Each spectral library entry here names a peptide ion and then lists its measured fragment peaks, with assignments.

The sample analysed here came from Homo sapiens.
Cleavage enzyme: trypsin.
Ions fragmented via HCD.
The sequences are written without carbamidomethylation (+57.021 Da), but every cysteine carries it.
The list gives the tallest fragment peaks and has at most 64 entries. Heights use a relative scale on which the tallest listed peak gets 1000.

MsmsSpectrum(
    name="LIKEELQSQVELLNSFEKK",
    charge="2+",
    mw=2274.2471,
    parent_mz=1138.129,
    peak_list={
    110.071: 164,
    120.081: (121, "immonium F"),
    129.102: (1000, "y1-H2O"),
    147.113: (121, "y1"),
    175.119: 133,
    199.180: (282, "a2"),
    240.134: (228, "KE-H2O internal"),
    258.146: (132, "KE internal"),
    275.206: (343, "y2"),
    387.189: (113, "KEE internal"),
    404.253: (143, "y3"),
    466.304: (144, "b4-H2O"),
    484.311: (405, "b4"),
    500.276: 192,
    551.322: (136, "y4"),
    613.355: (327, "b5"),
    638.346: (201, "y5"),
    639.357: 115,
    726.436: (375, "b6"),
    752.389: (385, "y6"),
    850.452: 197,
    854.491: (314, "b7"),
    855.509: 168,
    865.472: (364, "y7"),
    941.532: (110, "b8"),
    942.513: 129,
    955.024: 150,
    959.523: 146,
    961.503: 128,
    971.160: 145,
    977.834: 109,
    978.561: (213, "y8"),
    1016.531: (136, "y17-NH3^2+"),
    1025.047: (517, "y17^2+"),
    1025.545: (731, "y17^2+ isotope"),
    1069.590: (166, "b9"),
    1074.085: 106,
    1085.558: 182,
    1094.554: 112,
    1107.606: (419, "y9"),
    1121.560: 132,
    1128.075: 140,
    1129.125: (298, "p-H2O^2+"),
    1129.620: (621, "p-NH3^2+"),
    1168.657: (185, "b10"),
    1169.641: 173,
    1206.670: (283, "y10"),
    1297.693: (198, "b11"),
    1334.719: (168, "y11"),
    1335.734: 174,
    1410.776: (126, "b12"),
    1411.768: (138, "b12 isotope"),
    1421.762: (583, "y12"),
    1523.851: (127, "b13"),
    1532.798: (151, "y13-NH3"),
    1533.810: (176, "y13-NH3 isotope"),
    1549.815: (328, "y13"),
    1550.825: (348, "y13 isotope"),
    1662.904: (246, "y14"),
    1664.918: 140,
    1791.946: (130, "y15"),
    1792.957: (211, "y15 isotope"),
    1920.984: (107, "y16"),
    1921.990: (200, "y16 isotope")
}
)
ID confidence: secure

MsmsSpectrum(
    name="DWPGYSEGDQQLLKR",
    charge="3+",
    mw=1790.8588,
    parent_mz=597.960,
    peak_list={
    127.086: (28, "PG-CO internal"),
    130.065: 29,
    132.081: 92,
    136.076: (91, "immonium Y"),
    143.045: 135,
    155.081: (125, "PG internal"),
    158.084: 25,
    159.092: (43, "immonium W"),
    175.119: (120, "y1"),
    187.087: 132,
    193.096: 27,
    239.081: 30,
    256.108: 64,
    274.118: (531, "a2"),
    284.103: (159, "b2-H2O"),
    290.149: 24,
    302.113: (191, "b2"),
    303.214: (64, "y2"),
    318.145: (74, "PGY internal"),
    323.668: 56,
    332.674: 94,
    376.193: 30,
    379.224: 36,
    381.200: 119,
    384.247: 26,
    384.742: (45, "y6-NH3^2+"),
    387.167: 33,
    405.177: (23, "PGYS internal"),
    416.298: (100, "y3"),
    479.277: (54, "y8^2+"),
    491.588: 26,
    491.918: 32,
    492.251: 42,
    497.591: (525, "y13^3+"),
    516.208: 26,
    529.381: (94, "y4"),
    534.220: (43, "PGYSE internal"),
    543.796: (39, "y9^2+"),
    562.273: 85,
    567.287: 62,
    587.314: (159, "y10^2+"),
    657.438: (64, "y5"),
    668.845: (128, "y11^2+"),
    669.348: (138, "y11^2+ isotope"),
    688.352: (24, "y12-H2O^2+"),
    688.843: (24, "y12-NH3^2+"),
    691.317: 78,
    697.357: (338, "y12^2+"),
    706.268: 79,
    736.873: (47, "y13-H2O^2+"),
    737.375: (75, "y13-NH3^2+"),
    745.883: (1000, "y13^2+"),
    785.496: (126, "y6"),
    820.356: 133,
    846.485: 28,
    874.479: 135,
    900.531: (42, "y7"),
    919.426: 105,
    957.547: (160, "y8"),
    1086.592: (83, "y9"),
    1129.560: 28,
    1173.619: (107, "y10"),
    1336.688: (24, "y11"),
    1393.715: (32, "y12")
}
)
ID confidence: secure

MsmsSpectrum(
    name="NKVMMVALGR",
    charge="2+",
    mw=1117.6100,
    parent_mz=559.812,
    peak_list={
    101.071: 23,
    102.055: 21,
    129.102: 505,
    130.085: 20,
    137.116: 22,
    147.112: 20,
    175.118: (68, "y1"),
    183.149: 26,
    184.108: 104,
    185.127: (81, "AL internal"),
    185.165: 26,
    187.143: 464,
    197.127: 22,
    198.123: 91,
    203.103: 121,
    208.106: 23,
    209.091: 326,
    213.159: 21,
    215.118: 22,
    215.138: 228,
    217.081: 51,
    225.133: (73, "b2-H2O"),
    226.118: (317, "b2-NH3"),
    231.097: 157,
    238.154: 23,
    243.144: (340, "b2"),
    256.165: 42,
    307.175: 64,
    324.203: (97, "b3-H2O"),
    325.182: 91,
    328.223: 24,
    342.212: (314, "b3"),
    344.180: 27,
    387.205: 24,
    405.226: 23,
    416.260: (101, "y4"),
    473.251: (52, "b4"),
    482.263: 51,
    502.788: (57, "y9^2+"),
    507.781: 55,
    508.280: 56,
    515.327: (122, "y5"),
    542.791: 26,
    551.298: (115, "p-NH3^2+"),
    602.318: 28,
    608.342: 22,
    620.919: 24,
    637.524: 55,
    646.369: (274, "y6"),
    677.324: 88,
    717.348: 68,
    723.363: 77,
    776.397: 89,
    777.407: (1000, "y7"),
    788.388: 104,
    789.389: 112,
    794.407: 163,
    876.476: (796, "y8"),
    876.649: 30,
    889.486: 119,
    901.467: 76,
    902.472: 96,
    906.479: 55,
    907.490: 191
}
)
ID confidence: secure